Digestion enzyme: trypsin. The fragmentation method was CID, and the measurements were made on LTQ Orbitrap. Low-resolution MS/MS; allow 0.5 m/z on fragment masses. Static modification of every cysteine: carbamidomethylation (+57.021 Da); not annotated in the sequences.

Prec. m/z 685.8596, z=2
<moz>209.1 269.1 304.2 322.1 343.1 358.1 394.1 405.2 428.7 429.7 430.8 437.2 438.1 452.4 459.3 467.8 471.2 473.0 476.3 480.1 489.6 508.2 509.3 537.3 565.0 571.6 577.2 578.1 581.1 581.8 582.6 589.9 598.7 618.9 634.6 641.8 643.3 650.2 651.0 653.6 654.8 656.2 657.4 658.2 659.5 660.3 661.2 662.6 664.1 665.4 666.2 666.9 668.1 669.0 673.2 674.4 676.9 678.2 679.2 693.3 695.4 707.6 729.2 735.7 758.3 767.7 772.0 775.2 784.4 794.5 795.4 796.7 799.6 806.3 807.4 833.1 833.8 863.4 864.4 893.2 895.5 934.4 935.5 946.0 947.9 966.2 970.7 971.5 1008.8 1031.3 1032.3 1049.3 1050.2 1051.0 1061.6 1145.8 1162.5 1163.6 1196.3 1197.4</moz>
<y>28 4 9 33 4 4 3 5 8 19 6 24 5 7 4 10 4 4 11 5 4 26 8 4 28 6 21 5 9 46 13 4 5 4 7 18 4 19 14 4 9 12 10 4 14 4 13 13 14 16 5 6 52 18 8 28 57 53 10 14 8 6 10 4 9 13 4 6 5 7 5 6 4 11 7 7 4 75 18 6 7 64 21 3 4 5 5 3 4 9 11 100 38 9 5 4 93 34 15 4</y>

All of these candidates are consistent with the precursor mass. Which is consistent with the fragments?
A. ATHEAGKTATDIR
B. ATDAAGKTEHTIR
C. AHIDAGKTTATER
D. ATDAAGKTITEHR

C = AHIDAGKTTATER.

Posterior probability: 0.99
Fragment annotation: 405.2 = y3, 476.3 = y4, 577.2 = y5, 678.2 = y6, 806.3 = y7, 863.4 = y8, 934.4 = y9, 467.8 = y9++, 1049.3 = y10, 1162.5 = y11, 581.8 = y11++, 650.2 = y12++, 209.1 = b2, 322.1 = b3, 437.2 = b4, 508.2 = b5, 565.0 = b6, 693.3 = b7, 794.5 = b8, 895.5 = b9, 1196.3 = b12, 661.2 = y6-NH3, 1031.3 = y10-H2O, 1032.3 = y10-NH3, 480.1 = a5, 304.2 = y2 or b3-H2O, 676.9 = p-H2O++, 438.1 = b4 iso1, 509.3 = b5 iso1, 578.1 = y5 iso1, 679.2 = y6 iso1, 807.4 = y7 iso1, 864.4 = y8 iso1, 935.5 = y9 iso1, 1050.2 = y10 iso1, 1163.6 = y11 iso1, 1197.4 = b12 iso1